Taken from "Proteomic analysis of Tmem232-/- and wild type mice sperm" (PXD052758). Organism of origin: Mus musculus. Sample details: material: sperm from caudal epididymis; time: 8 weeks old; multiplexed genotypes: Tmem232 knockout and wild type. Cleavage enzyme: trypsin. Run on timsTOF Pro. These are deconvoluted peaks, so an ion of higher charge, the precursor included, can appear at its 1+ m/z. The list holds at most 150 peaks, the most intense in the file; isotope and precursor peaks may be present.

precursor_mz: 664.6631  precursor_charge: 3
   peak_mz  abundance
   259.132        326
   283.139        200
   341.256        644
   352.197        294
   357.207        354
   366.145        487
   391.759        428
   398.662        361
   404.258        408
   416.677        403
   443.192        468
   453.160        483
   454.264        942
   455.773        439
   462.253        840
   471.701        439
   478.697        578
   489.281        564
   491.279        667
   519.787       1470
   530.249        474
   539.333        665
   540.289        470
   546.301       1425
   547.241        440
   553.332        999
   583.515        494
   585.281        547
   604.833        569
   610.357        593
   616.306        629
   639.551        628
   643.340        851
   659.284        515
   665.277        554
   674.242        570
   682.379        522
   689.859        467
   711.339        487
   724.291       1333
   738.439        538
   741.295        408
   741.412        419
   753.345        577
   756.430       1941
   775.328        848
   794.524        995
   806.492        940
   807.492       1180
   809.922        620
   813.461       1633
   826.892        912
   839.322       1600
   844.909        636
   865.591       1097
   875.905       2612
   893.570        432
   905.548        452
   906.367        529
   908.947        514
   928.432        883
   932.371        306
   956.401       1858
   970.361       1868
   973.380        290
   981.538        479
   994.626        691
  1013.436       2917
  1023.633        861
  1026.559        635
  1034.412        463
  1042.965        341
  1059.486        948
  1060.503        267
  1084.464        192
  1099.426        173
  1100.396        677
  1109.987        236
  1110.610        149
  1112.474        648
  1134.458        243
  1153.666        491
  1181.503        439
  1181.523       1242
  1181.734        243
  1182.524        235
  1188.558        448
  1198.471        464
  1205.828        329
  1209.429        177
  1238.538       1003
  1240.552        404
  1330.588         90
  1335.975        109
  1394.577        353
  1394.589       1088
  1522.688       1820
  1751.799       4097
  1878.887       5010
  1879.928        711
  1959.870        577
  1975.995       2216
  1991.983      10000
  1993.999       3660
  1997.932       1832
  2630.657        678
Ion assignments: y6 = 724.291; y7 +D = 839.322; y8 +M = 970.361; y10 +VE = 1198.471; y12 +PV = 1394.589; y13 +K = 1522.688; y15^2 +VE = 875.905; y16 +K = 1878.887; b3 +IKV = 341.256; b7 = 794.524; b8 +V = 893.570; b10 +EM = 1153.666; y8-CH4SO = 906.367; y12-CH4SO = 1330.588; y13-NH3^2 = 753.345; a8 = 865.591; parent = 1991.983; int(VEKP) = 454.264
Peptide: IKVEKPVVEMDGDEM[+15.9949]TR, 0.99
Mods: oxidation on M15 | Precursor mass error: -1.5 ppm | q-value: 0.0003 | Source protein: Isocitrate dehydrogenase [NADP], mitochondrial (Idh2, P54071) | Location: 44-60 | Taxon: Mus musculus | Precursor neutral mass: 1990.967 Da | Stretches of unproven order: P6-V7, G12-R17